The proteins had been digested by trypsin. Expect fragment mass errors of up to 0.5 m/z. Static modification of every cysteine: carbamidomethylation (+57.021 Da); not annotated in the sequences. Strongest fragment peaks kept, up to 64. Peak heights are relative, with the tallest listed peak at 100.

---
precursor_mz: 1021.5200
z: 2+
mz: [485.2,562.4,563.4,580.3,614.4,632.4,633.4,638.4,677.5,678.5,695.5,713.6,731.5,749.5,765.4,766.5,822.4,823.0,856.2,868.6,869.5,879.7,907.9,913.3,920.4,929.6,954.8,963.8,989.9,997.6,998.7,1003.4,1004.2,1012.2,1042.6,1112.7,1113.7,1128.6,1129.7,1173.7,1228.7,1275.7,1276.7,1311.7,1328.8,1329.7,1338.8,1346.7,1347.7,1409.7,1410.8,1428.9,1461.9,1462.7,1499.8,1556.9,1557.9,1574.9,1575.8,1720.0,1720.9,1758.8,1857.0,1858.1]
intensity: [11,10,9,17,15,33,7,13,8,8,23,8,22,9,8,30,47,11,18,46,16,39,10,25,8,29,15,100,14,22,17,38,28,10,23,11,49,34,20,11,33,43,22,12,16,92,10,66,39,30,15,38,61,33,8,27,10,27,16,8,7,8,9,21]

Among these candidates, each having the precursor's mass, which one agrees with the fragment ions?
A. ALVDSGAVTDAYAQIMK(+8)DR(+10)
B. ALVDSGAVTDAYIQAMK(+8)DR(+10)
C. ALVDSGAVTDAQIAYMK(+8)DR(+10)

The answer is B.

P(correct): 99%
Fragment annotation: [(614.4, "b7"), (638.4, "y5"), (695.5, "b8-18"), (713.6, "b8"), (749.5, "y6-17"), (766.5, "y6"), (822.4, "y15^2+"), (879.7, "y7"), (929.6, "b10"), (1042.6, "y8"), (1113.7, "y9"), (1228.7, "y10"), (1276.7, "b13"), (1311.7, "y11-18"), (1329.7, "y11"), (1428.9, "y12"), (1499.8, "y13"), (1556.9, "y14"), (1557.9, "y14 iso1"), (1758.8, "y16"), (1858.1, "y17 or b18")]